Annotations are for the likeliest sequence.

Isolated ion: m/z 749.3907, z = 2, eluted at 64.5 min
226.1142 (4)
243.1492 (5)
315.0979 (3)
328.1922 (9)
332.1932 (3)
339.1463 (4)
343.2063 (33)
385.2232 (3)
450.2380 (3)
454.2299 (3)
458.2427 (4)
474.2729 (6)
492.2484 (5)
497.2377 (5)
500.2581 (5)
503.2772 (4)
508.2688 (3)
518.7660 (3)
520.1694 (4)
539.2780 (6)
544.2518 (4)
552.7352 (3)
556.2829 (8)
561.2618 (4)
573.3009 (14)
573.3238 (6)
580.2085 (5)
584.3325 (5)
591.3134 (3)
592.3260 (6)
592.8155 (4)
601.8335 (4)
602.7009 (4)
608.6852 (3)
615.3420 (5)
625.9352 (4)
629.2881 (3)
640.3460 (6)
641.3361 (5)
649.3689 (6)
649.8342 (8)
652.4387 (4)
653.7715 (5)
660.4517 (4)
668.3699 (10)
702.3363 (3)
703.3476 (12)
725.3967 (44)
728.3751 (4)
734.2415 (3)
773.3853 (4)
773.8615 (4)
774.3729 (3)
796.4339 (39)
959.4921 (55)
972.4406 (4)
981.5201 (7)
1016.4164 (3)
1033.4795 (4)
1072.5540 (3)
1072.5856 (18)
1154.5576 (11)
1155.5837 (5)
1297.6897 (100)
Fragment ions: y3 +PAR (343.2063), y4 +D (458.2427), y6 +PI (668.3699), y7 +G (725.3967), y8 +A (796.4339), y9 +Y (959.4921), y10 +L (1072.5856), y12 +PQ (1297.6897), b5 (539.2780), b6 +Y (702.3363), b7 +A (773.3853), b11 (1155.5837), y12-H2O 2+ (640.3460), int. PQLYA (573.3009)
Candidate: AEPQLYAGPIDPAR
How sure: confident
PTMs: none
Formula: C67H104N18O21
Mass error: +3.0 ppm
Backbone bonds with an ion: 8 of 13
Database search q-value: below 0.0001
Source protein: Thiamine transporter thi9 (thi9, Q9UT18)
Measured neutral mass: 1496.767 Da
Residues whose order the peaks leave open: A1-E2, P3-Q4, P9-I10, P12-R14

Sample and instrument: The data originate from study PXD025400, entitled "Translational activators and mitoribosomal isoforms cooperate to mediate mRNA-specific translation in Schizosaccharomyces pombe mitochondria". The sample is from Schizosaccharomyces pombe 927. Recorded for this sample: material: mitochondria; extract: anti-cMyc immunoprecipitate. The sample was digested using trypsin. The mass spectrometer used for acquisition was timsTOF Pro.